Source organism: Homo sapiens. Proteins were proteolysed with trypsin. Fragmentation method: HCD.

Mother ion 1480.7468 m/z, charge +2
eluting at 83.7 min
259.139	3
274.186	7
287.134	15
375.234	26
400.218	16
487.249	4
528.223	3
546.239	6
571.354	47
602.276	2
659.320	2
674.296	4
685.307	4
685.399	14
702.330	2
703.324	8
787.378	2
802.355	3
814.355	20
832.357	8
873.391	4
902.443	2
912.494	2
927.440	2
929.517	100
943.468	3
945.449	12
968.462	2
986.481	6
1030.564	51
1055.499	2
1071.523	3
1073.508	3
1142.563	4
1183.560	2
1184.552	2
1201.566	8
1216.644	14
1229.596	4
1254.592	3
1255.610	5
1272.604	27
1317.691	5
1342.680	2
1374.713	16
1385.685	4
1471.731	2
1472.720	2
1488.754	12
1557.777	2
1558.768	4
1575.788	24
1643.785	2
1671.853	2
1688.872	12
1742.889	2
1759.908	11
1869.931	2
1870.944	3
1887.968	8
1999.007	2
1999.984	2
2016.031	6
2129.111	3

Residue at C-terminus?
Arginine, symbol R.

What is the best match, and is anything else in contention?
(carb)-SGVISDTELQQALSNGTWTPFNPVTVR
Confidence in the match: 0.90

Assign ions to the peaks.
a3 at 259.139 | y2 at 274.186 | b3 at 287.134 | y3 at 375.234 | b4 at 400.218 | b5 at 487.249 | y5 at 571.354 | b6 at 602.276 | b7-H2O at 685.307 | y6 at 685.399 | b7 at 703.324 | b8-H2O at 814.355 | y8-NH3 at 912.494 | b9-H2O at 927.440 | y8 at 929.517 | b9 at 945.449 | y9 at 1030.564 | b10-H2O at 1055.499 | b10 at 1073.508 | b11-H2O at 1183.560 | b11 at 1201.566 | y10 at 1216.644 | b12-H2O at 1254.592 | b12 at 1272.604 | y11 at 1317.691 | y12 at 1374.713 | b13 at 1385.685 | precursor-H2O++ at 1471.731 | b14 at 1472.720 | y13 at 1488.754 | y14-H2O at 1557.777 | y14-NH3 at 1558.768 | y14 at 1575.788 | b16 at 1643.785 | y15-NH3 at 1671.853 | y15 at 1688.872 | y16-NH3 at 1742.889 | y16 at 1759.908 | y17-NH3 at 1870.944 | y17 at 1887.968 | y18-NH3 at 1999.007 | y18 at 2016.031 | y19 at 2129.111